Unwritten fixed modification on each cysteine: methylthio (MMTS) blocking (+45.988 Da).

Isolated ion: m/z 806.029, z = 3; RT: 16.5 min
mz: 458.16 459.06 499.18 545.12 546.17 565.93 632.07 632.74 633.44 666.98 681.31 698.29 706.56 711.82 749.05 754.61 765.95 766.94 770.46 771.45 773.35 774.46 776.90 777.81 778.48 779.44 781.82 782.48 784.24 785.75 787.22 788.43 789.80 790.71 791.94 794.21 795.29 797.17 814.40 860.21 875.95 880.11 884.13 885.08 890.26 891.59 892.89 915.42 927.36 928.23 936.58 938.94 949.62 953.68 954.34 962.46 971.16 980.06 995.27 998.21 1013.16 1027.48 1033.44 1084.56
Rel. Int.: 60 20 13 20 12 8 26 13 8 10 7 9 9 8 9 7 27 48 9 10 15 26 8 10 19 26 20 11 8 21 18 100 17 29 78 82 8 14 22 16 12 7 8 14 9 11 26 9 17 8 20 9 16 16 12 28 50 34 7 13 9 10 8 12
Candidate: HAETSSGGQAASSQEQAR(+0.98)SSPGER, 0.20; alternatively HAETSSGGQAASSQEQ(+0.98)ARSSPGER, 0.05; alternatively HAETSSGGQAASSQ(+0.98)EQARSSPGER, 0.05
Too few site-determining ions to place the modification firmly.
Measured neutral mass: 2415.065 Da
Fragment ions for the first candidate:
m/z 458.16: y4
m/z 459.06: y4 iso1
m/z 499.18: b11^2+
m/z 545.12: y5
m/z 632.07: y6
m/z 666.98: y12^2+
m/z 814.40: b17^2+
m/z 860.21: y8
m/z 892.89: b18^2+
m/z 936.58: b19^2+
m/z 980.06: b20^2+

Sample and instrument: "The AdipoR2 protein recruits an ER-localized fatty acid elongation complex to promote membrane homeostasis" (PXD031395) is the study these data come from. Species listed for the study: Caenorhabditis elegans and Homo sapiens. Recorded for this sample: material: whole worms; extract: anti-HA immunoprecipitate; method: Orbitrap Fusion, CID ion trap. Proteolysis was carried out with trypsin. Fragment ions were generated by CID. Fragment masses are of low resolution, good to about 0.5 m/z.